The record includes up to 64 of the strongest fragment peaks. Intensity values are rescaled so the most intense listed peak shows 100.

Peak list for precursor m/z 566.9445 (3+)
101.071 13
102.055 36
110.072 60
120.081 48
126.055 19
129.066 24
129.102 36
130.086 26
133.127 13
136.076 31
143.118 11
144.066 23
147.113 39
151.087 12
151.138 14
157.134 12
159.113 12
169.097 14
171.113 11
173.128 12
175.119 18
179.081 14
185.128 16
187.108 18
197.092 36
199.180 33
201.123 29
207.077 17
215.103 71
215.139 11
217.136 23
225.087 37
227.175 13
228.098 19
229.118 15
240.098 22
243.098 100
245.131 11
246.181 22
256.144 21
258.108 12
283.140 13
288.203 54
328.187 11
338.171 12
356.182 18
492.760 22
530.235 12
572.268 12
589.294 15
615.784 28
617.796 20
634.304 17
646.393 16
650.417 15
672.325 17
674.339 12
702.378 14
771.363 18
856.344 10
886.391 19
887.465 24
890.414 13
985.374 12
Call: [Acetyl]-EALLSSAVDHGSDEVK
Probability correct: 99%
Modified residues: acetylation on the N-terminus; Calculated mass: 1697.8108 Da; Matched intensity: 42%; Backbone bonds with an ion: 9 of 15; Measured neutral mass: 1697.812 Da
What each peak is:
m/z 102.055: immonium E
m/z 110.072: immonium H
m/z 129.102: y1-H2O
m/z 130.086: y1-NH3
m/z 144.066: a1
m/z 147.113: y1
m/z 215.103: a2
m/z 225.087: b2-H2O
m/z 243.098: b2
m/z 246.181: y2
m/z 328.187: a3
m/z 338.171: b3-H2O
m/z 356.182: b3
m/z 572.268: y11 2+
m/z 615.784: y12 2+
m/z 634.304: y6
m/z 672.325: y13 2+
m/z 771.363: y7
m/z 886.391: y8

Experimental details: Sample source (organism): Homo sapiens. Conditions of this sample: strain: SH-SY5Y; material: cells; genotype: tetracycline-inducible TrkA expression, induced; treatment: NGF, unstimulated control (SILAC mix); method: Q Exactive, triple SILAC labelling; extract: whole proteome, fractionated; silac time points: 0, 24, 48 h; fraction: F6. Digestion: trypsin. Precursor fragmentation: HCD.